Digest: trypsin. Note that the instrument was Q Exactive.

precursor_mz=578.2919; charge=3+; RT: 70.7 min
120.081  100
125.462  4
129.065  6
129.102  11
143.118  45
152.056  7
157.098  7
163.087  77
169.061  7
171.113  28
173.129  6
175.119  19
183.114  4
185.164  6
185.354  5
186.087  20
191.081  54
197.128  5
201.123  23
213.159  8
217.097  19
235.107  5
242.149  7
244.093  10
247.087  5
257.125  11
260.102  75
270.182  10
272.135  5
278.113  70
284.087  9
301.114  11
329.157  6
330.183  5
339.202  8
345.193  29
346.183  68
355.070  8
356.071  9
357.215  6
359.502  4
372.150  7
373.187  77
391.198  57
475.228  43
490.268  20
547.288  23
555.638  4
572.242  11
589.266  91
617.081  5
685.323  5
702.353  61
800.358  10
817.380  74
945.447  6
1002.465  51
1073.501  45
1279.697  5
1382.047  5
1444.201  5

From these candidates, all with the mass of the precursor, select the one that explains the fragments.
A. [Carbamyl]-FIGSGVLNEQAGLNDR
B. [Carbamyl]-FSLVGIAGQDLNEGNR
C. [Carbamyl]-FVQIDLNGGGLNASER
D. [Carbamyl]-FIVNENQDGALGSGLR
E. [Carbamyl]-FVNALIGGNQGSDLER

Selected: B, [Carbamyl]-FSLVGIAGQDLNEGNR.

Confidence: highly likely
What each peak is: imm. F at 120.081, internal-AG at 129.065, internal-VG-CO at 129.102, internal-GI-CO at 143.118, internal-VG at 157.098, a1 at 163.087, internal-GI at 171.113, internal-SL-CO at 173.129, y1 at 175.119, internal-SL-H2O at 183.114, internal-LV-CO at 185.164, internal-GQ at 186.087, b1 at 191.081, internal-SL at 201.123, internal-LV at 213.159, internal-GIA at 242.149, internal-QD at 244.093, internal-AGQ at 257.125, b2-H2O at 260.102, internal-LVG at 270.182, y2-NH3 at 272.135, b2 at 278.113, internal-GQD at 301.114, y3-NH3 at 329.157, y3 at 346.183, internal-SLVG at 357.215, internal-AGQD at 372.150, b3-H2O at 373.187, b3 at 391.198, y4 at 475.228, b4 at 490.268, b5 at 547.288, y5-NH3 at 572.242, y5 at 589.266, y6-NH3 at 685.323, y6 at 702.353, y7-NH3 at 800.358, y7 at 817.380, y8 at 945.447, y9 at 1002.465, y10 at 1073.501